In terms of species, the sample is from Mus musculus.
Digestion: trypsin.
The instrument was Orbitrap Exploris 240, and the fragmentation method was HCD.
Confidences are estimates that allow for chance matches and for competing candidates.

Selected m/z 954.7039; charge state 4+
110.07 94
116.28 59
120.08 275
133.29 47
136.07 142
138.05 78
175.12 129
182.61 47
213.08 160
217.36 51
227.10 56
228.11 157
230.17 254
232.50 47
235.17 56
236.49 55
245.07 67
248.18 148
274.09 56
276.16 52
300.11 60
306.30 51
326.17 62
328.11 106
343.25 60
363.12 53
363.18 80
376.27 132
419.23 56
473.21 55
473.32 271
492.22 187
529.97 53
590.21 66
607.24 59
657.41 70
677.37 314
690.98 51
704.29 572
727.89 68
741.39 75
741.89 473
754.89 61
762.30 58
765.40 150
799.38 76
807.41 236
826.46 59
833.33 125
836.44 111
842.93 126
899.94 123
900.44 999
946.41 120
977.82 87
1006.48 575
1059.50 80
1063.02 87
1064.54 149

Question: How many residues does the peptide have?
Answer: Number of residues: 29.

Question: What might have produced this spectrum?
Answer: {"[TMT6plex]-K[TMT6plex]TQQFFDEMADPDLLEESSSLLEPN[Deamidated]EMGR": "99%"}

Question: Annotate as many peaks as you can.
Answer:
900.44  b11 2+
1006.48  b13 2+
704.29  y6
741.89  b8 2+
677.37  b7 2+
120.08  immonium F
230.17  tag ion
807.41  b9 2+
492.22  y4
213.08  int(DP)
175.12  y1
842.93  b10 2+
833.33  y7
946.41  y8
328.11  int(DPD)
1063.02  b14 2+
363.18  y3
1059.50  y9
245.07  int(DE)
590.21  y5-NH3
326.17  int(PDL)
607.24  y5
227.10  int(EP)

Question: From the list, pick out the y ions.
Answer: y1, y3, y4, y5, y6, y7, y8 and y9.

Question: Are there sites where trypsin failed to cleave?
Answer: n = 1; after K1.